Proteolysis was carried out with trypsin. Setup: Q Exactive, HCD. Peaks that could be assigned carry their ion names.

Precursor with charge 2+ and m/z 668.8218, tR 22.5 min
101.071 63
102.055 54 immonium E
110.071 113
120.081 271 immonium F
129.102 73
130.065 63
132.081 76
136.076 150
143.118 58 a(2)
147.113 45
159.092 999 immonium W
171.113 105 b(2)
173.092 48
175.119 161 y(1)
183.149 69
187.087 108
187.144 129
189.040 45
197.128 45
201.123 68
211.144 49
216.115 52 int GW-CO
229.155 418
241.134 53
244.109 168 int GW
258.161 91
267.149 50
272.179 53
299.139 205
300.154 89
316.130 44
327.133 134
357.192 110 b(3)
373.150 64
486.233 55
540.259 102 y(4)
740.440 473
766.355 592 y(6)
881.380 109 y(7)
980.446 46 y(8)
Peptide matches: {"LGWVDPESFMR": "very high, 99%"}
PTMs: none | Calculated monoisotopic mass: 1335.6282 Da | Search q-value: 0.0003 | Order not shown by the fragments: L1-G2, P6-E7, S8-M10